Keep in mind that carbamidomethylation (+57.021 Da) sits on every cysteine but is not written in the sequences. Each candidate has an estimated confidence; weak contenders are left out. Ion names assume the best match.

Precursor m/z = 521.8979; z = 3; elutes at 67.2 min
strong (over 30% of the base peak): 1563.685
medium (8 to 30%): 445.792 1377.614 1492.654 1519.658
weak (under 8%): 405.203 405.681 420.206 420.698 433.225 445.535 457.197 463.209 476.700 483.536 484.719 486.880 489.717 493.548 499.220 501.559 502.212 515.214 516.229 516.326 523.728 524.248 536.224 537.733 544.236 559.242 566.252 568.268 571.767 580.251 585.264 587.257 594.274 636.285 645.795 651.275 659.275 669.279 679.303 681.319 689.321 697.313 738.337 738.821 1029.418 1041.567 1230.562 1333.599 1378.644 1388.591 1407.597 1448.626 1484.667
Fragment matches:
precursor	1563.685
y11	1377.614
y12	1492.654
y4	568.268
y10	1230.562
precursor-NH3+++	516.229
y9++	559.242
y8-NH3	1029.418
y8-NH3++	515.214
y3	405.203
y11++	689.321
y8++	523.728
Proposed peptide: ADFLAPLTEYTER and a calcium ion in place of two protons (+37.947 Da), position not fixed by the fragments, probability 0.90
Precursor neutral mass: 1562.672 Da

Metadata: Proteins were cut into peptides with trypsin.